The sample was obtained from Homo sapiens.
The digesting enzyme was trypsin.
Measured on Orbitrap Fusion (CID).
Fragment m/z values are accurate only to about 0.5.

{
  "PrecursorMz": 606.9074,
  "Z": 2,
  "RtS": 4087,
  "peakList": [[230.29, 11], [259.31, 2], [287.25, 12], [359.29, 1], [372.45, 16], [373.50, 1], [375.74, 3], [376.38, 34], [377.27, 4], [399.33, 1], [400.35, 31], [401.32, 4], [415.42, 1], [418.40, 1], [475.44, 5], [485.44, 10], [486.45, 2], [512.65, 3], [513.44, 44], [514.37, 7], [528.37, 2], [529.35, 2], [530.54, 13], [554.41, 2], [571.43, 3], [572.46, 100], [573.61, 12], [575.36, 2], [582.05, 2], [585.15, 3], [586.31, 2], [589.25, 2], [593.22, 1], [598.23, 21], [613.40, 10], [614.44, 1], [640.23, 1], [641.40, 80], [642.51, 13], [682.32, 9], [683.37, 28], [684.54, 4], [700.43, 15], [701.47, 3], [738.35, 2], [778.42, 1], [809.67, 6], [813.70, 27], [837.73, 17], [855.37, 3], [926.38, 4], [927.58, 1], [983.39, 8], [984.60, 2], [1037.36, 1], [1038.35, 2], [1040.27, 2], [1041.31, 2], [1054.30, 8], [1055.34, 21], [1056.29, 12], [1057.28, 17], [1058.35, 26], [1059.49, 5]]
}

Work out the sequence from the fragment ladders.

With a charge of 2+, the precursor at m/z 606.9074 amounts to 1211.800 Da as a neutral molecule.

Take water plus a proton (19.018) as the start and read the y series from the C-terminus:
y1 376.38: +357.36 = K(+229.16)
y2 475.44: +99.06 = V
y3 572.46: +97.02 = P
y4 700.43: +127.97 = Q
y5 813.70: +113.27 = L/I
Remaining mass between the last y ion and MH+: 399.11 = a gap that may be A + V, or G + L/I, after taking off the terminal +229.16 (this step gives no order)

b ions, from the N-terminus, starting at a proton (1.007):
b1 287.25: +286.24 = G with the terminal +229.16
b2 400.35: +113.10 = L/I
b3 513.44: +113.09 = L/I
b4 641.40: +127.96 = Q
b6 837.73: +196.33 = a gap that may be P + V (this step gives no order)
From: last b ion; to: whole peptide (MH+ - H2O); difference: 357.07 = K(+229.16)

Peptide match [+229.1629]-GLLQPVK[+229.1629]; calc. mass 1211.801 Da. The mass differences alone cannot distinguish L from I.

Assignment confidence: 99%
Fragment matches: 259.31 (a(1)) | 287.25 (b(1)) | 372.45 (a(2)) | 376.38 (y(1)) | 377.27 (y(1) isotope) | 400.35 (b(2)) | 401.32 (b(2) isotope) | 475.44 (y(2)) | 485.44 (a(3)) | 513.44 (b(3)) | 514.37 (b(3) isotope) | 554.41 (y(3)-H2O) | 572.46 (y(3)) | 573.61 (y(3) isotope) | 598.23 (precursor-H2O²⁺) | 641.40 (b(4)) | 642.51 (b(4) isotope) | 700.43 (y(4)) | 701.47 (y(4) isotope) | 809.67 (a(6)) | 813.70 (y(5)) | 837.73 (b(6))